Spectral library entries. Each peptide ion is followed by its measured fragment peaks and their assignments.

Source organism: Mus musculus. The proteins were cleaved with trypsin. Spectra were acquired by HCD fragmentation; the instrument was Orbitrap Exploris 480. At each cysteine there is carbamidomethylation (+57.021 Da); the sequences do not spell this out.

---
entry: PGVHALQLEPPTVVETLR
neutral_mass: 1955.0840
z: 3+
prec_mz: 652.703
mass_to_charge: [110.071,120.081,129.065,129.102,130.086,131.070,133.086,136.076,143.118,147.113,171.113,173.128,175.096,175.119,177.112,185.091,197.128,199.180,201.123,203.103,213.086,215.139,221.139,231.095,240.098,243.132,244.094,244.164,249.159,262.139,277.152,312.154,338.202,352.198,390.186,391.206,411.224,447.235,457.768,462.248,506.295,518.295,553.303,574.294,575.332,608.363,617.363,635.396,682.352,687.379,703.389,716.428,718.401,816.476,817.474,860.404,914.532,931.436,942.538,945.517,946.508,982.541,1011.582,1077.572]
h: [16,14,4,11,5,6,100,20,9,10,6,4,4,10,29,4,4,5,8,6,6,4,5,4,3,4,5,4,6,5,3,8,3,11,4,5,6,4,8,7,34,4,6,4,9,4,8,4,4,8,14,7,3,6,15,5,21,6,5,10,6,4,19,4]
ann: ["Imm-H",null,null,null,null,null,null,null,null,null,null,null,null,"y1",null,null,null,null,null,null,null,null,null,null,null,null,null,null,null,null,null,null,null,"b7++",null,"b4",null,null,"y8++","b5","y9++","y4",null,null,"b6",null,"y5",null,null,null,"b7","y6",null,"b8","y7",null,"y8",null,null,"b9",null,null,"y9",null]
Match probability: 99%

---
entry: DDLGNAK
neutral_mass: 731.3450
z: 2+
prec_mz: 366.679
mass_to_charge: [110.071,112.087,113.071,115.087,116.070,120.081,129.066,129.102,130.086,136.076,141.066,141.102,143.045,147.113,157.133,158.092,159.076,159.092,167.045,167.082,169.133,171.149,175.119,180.102,183.111,185.055,185.164,187.144,197.129,201.123,203.066,204.134,213.160,215.103,229.119,231.061,244.166,254.867,257.161,258.145,261.155,268.165,272.172,273.119,275.171,280.129,290.146,298.140,315.204,325.187,332.194,361.184,372.188,389.214,461.148,471.292,476.227,502.298,519.263,554.323,617.326,618.336,619.330,620.314]
h: [15,9,3,3,4,10,3,23,8,13,4,4,4,14,4,9,4,3,3,3,4,3,68,15,5,37,11,6,3,14,23,4,3,3,3,16,3,4,3,6,3,19,6,13,3,4,31,6,6,3,3,4,6,100,3,8,3,52,6,5,7,8,3,6]
ann: [null,null,null,null,null,null,null,"y1-H2O","y1-NH3",null,null,null,null,"y1",null,null,null,null,null,null,null,null,null,null,null,null,null,null,null,"y2-NH3","a2",null,null,null,null,"b2",null,null,null,null,null,null,null,null,null,null,null,null,null,null,"y3",null,"y4-NH3","y4",null,null,null,"y5",null,null,"y6",null,null,null]
Match probability: 99%

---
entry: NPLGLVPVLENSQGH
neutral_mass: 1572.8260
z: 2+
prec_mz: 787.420
mass_to_charge: [110.071,120.081,129.102,136.075,143.118,147.112,156.077,169.134,171.112,175.118,183.149,184.108,195.074,197.128,211.144,212.103,213.099,215.139,243.134,266.149,268.165,284.196,291.132,307.176,308.159,310.212,324.128,325.186,341.154,353.255,365.181,381.249,382.207,428.187,439.257,450.270,467.298,478.265,480.323,495.292,525.201,542.231,549.338,553.298,566.364,577.337,594.361,615.291,640.334,653.260,671.273,768.387,770.401,784.357,808.379,815.402,825.410,962.473,963.458,980.479,1000.528,1001.525,1079.547,1249.653]
h: [16,15,7,7,8,5,16,5,5,6,7,7,7,8,5,20,12,5,7,11,13,6,4,15,26,5,4,25,6,8,35,14,38,15,7,7,17,31,6,31,5,22,6,6,7,9,14,7,5,4,14,7,4,20,5,6,6,7,17,100,5,5,17,13]
ann: ["Imm-H",null,null,null,"internal LG-CO",null,"y1","internal VP-CO","internal LG",null,"internal PL-CO","a2","b2-NH3","internal VP","internal PL","b2","y2","internal LE-CO","internal LE",null,"internal PLG","internal LGL",null,"b3-H2O","b3-NH3","internal LVP","y3-NH3","b3","y3",null,"b4-NH3","internal PLGL","b4","y4","internal PVLE",null,"a5","b5-NH3",null,"b5","y5-NH3","y5",null,"internal PVLEN","a6","b6-NH3","b6",null,"internal PVLENS","y6-H2O","y6",null,null,"y7",null,null,null,"y9-H2O","y9-NH3","y9",null,null,"y10","y12"]
Match probability: 99%